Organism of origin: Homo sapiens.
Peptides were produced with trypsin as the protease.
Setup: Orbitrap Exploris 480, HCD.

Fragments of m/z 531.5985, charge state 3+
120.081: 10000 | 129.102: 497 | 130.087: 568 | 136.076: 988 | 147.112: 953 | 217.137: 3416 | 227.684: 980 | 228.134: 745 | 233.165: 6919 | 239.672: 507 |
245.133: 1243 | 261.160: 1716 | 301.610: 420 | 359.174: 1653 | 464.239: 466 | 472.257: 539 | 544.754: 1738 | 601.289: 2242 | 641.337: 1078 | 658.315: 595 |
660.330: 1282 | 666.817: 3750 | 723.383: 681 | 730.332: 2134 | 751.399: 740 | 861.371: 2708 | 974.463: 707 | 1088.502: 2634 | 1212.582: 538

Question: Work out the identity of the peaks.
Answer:
147.112	y1+
464.239	y4+
730.332	y6+
861.371	y7+
974.463	y8+
1088.502	y9+
544.754	y9++
601.289	y10++
666.817	y11++
261.160	b2+
129.102	y1-H2O+
130.087	y1-NH3+
658.315	y11-NH3++
1212.582	b10-H2O+
233.165	a2+
217.137	int(IM-CO)
228.134	int(LN)
245.133	int(IM)
359.174	int(MLN)
472.257	int(IMLN)
120.081	immonium F

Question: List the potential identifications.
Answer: FIMLNLMHETTDK [firm]

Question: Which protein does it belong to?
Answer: Anterior gradient protein 3 (AGR3, Q8TD06), residues 95 to 107.